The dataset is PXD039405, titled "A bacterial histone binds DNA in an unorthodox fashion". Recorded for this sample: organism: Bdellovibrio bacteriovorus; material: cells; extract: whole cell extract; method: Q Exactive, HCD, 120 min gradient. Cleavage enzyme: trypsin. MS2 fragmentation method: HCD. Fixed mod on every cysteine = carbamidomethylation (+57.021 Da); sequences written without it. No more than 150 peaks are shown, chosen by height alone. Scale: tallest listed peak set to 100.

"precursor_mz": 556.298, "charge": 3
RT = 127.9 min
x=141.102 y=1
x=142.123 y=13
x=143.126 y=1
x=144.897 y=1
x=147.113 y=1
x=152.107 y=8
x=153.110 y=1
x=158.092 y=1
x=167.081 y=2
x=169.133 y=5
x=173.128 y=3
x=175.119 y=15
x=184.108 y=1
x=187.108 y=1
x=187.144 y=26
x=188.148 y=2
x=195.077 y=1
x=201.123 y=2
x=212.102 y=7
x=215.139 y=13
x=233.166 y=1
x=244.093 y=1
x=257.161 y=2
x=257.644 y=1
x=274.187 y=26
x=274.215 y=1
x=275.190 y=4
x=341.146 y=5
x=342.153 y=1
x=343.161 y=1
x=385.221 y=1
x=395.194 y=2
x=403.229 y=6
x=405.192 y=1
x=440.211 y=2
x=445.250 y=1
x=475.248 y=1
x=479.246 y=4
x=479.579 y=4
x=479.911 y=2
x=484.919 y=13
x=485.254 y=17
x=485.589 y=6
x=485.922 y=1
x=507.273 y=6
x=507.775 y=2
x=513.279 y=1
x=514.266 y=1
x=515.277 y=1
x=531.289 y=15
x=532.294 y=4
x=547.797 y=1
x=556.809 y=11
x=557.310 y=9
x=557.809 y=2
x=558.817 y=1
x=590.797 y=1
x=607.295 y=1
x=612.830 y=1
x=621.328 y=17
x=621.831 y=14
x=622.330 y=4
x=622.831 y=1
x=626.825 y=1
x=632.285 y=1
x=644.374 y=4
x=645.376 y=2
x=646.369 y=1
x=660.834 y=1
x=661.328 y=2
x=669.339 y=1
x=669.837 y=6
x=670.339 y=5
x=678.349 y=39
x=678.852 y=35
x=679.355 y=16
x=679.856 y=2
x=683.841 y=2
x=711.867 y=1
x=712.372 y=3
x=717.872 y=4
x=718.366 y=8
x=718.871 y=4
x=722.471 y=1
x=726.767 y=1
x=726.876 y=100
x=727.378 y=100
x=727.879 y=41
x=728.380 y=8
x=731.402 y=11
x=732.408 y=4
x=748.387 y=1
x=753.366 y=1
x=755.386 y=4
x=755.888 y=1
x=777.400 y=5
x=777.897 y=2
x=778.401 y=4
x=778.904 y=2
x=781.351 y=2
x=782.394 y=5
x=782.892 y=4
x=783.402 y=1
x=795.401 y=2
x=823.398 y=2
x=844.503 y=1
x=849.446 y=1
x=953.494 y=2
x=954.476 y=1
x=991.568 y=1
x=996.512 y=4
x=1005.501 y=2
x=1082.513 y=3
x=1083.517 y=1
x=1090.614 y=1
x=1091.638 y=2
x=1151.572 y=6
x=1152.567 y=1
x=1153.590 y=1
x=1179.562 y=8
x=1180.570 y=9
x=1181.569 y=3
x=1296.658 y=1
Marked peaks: y1 +R 175.119; y2 +V 274.187; y3 +E 403.229; y4 +Q 531.289; y5 +I 644.374; y6 +S 731.402; y9 +VFL 1090.614; y10++ +E(na) 621.328; y11++ +N 678.349; y12++ +P 726.876; y12+++ 484.919; y13++ +T 777.400; b2 +LT 215.139; b7 823.398; y1-NH3 158.092; y2-NH3 257.161; y3-H2O 385.221; y4-H2O 513.279; y4-NH3 514.266; y11-H2O++ 669.339; y11-NH3++ 669.837; y12-H2O++ 717.872; y12-NH3++ 718.366; b9-H2O 1005.501; a2 187.144; a7 795.401; internal LS-CO 173.128; internal PN-CO 184.108; internal LS 201.123; internal PN 212.102; a2 iso1 188.148; y2 iso1 275.190; y12+++ iso1 485.254; y12+++ iso2 485.589; y12+++ iso3 485.922; y4 iso1 532.294; y10++ iso1 621.831; y10++ iso2 622.330; y10++ iso3 622.831; y5 iso1 645.376; y11-NH3++ iso1 670.339; y11++ iso1 678.852; y11++ iso2 679.355; y11++ iso3 679.856; y12-NH3++ iso1 718.871; y12++ iso1 727.378; y12++ iso2 727.879; y12++ iso3 728.380; y6 iso1 732.408; y13++ iso1 777.897; y13++ iso2 778.401; y13++ iso3 778.904
Suggested sequence: LTPNEVFLSIQEVR plus a sodium ion in place of a proton (+21.982 Da), site not determined - 0.90
Species: Bdellovibrio bacteriovorus | Neutral mass: 1665.872 Da